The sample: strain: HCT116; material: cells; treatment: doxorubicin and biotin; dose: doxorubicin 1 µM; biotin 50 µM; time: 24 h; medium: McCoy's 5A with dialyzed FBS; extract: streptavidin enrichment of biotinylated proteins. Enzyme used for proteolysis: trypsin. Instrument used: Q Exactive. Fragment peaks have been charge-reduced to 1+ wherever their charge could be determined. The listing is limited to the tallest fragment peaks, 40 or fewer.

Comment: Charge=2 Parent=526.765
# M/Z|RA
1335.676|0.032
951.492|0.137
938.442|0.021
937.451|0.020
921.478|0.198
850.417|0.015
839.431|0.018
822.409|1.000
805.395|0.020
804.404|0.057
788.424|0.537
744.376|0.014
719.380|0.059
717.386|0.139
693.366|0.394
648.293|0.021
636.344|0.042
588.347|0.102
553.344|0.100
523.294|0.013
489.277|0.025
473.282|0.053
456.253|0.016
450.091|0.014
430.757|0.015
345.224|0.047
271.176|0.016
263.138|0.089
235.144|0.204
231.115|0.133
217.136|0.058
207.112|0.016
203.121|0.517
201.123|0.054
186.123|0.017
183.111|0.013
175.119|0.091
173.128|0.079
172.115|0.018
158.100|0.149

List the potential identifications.
MVEGYQGLR
Chance of being right: 0.99
Close rivals: none close

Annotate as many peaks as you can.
{"175.12": "y1", "203.12": "a2", "231.12": "b2", "271.18": "y2-NH3", "345.22": "y3", "456.25": "y4-NH3", "473.28": "y4", "636.34": "y5", "693.37": "y6", "804.40": "y7-H2O", "822.41": "y7", "921.48": "y8"}

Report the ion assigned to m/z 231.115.
Peak m/z 231.115 -> b2: the first 2 residues (MV), charge 1+.

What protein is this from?
Plectin (PLEC, Q15149), residues 308 to 316.